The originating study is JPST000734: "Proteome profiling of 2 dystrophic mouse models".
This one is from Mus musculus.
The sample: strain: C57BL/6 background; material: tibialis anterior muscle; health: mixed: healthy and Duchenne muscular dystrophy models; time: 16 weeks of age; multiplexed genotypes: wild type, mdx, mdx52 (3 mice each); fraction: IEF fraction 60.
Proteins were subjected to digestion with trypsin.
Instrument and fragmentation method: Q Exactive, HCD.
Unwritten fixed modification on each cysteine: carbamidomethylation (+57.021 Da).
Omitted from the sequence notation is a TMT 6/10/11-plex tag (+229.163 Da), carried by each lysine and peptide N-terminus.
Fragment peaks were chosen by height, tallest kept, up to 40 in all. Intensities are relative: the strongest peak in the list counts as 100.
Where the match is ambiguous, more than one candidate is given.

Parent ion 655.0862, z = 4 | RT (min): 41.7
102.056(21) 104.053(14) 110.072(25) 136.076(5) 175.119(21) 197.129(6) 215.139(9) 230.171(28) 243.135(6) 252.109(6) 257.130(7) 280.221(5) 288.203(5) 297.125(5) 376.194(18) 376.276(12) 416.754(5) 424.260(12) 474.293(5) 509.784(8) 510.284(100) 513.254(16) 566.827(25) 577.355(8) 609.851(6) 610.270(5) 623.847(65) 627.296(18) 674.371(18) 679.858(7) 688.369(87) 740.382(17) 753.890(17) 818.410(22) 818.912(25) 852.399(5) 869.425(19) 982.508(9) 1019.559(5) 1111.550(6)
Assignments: 175.119 -> y1, 376.194 -> y3, 513.254 -> y4, 257.130 -> y4 2+, 627.296 -> y5, 740.382 -> y6, 869.425 -> y7, 982.508 -> y8, 1111.550 -> y9, 424.260 -> b3 2+, 1019.559 -> b5, 510.284 -> b5 2+, 566.827 -> b6 2+, 623.847 -> b7 2+, 688.369 -> b8 2+, 753.890 -> b9 2+, 818.410 -> b10 2+, 610.270 -> y5-NH3, 852.399 -> y7-NH3, 679.858 -> b8-NH3 2+, 215.139 -> internal EI-CO, 243.135 -> internal EI, 252.109 -> internal NH, 102.056 -> imm. E, 104.053 -> imm. M, 110.072 -> imm. H, 230.171 -> intact tag, 818.912 -> b10 2+ isotope
Best hit: KMEGDLNEMEIQ(deam)LNHSNR
Probability: 98%
PTMs: deamidation on Q12 | Intensity explained: 88% | Backbone bonds with an ion: 13 of 17 | Observed mass: 2616.316 Da | Order not shown by the fragments: K1-E3, G4-D5, S16-N17